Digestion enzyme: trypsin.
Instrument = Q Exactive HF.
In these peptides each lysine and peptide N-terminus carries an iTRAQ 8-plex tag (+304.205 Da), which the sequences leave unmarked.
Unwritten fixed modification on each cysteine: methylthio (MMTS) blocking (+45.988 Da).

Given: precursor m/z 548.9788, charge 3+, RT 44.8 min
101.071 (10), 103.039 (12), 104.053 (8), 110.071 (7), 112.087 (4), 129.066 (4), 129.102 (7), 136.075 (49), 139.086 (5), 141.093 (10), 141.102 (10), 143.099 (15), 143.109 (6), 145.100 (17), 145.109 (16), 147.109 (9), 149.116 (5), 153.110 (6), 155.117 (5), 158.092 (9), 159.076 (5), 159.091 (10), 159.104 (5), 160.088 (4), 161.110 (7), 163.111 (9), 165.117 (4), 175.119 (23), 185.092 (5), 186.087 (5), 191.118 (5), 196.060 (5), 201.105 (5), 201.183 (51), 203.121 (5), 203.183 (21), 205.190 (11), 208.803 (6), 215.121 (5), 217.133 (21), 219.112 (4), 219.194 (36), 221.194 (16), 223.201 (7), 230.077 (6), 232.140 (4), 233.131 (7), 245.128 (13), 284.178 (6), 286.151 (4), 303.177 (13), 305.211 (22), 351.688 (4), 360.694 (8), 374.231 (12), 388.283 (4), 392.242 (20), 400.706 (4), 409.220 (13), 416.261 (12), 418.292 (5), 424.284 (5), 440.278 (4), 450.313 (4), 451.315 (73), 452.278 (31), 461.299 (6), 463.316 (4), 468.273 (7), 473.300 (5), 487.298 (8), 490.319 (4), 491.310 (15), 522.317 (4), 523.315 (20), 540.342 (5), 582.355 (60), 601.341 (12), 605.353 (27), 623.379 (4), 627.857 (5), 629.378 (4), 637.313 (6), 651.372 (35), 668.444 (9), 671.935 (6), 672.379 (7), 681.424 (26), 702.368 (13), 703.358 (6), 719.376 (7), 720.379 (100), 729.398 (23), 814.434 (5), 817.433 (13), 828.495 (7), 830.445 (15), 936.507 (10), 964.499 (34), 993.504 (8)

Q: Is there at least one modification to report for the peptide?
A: No.

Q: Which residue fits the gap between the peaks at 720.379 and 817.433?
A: The step is 97.054; proline (P) has residue mass 97.053 and matches it.

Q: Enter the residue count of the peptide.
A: It contains 9 residues.

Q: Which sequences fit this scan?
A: SVNDPFVMK (99%)

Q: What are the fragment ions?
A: 720.379 -> b4+, 451.315 -> y1+, 582.355 -> y2+, 964.499 -> b6+, 605.353 -> b3+, 681.424 -> y3+, 305.211 -> intact tag, 392.242 -> b1+, 491.310 -> b2+, 702.368 -> b4-H2O+, 817.433 -> b5+, 936.507 -> a6+, 104.053 -> immonium M, 828.495 -> y4+, 703.358 -> b4-NH3+, 473.300 -> b2-H2O+, 463.316 -> a2+

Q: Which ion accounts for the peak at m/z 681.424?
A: It is y3+ at m/z 681.424: the last 3 residues (VMK), charge 1+.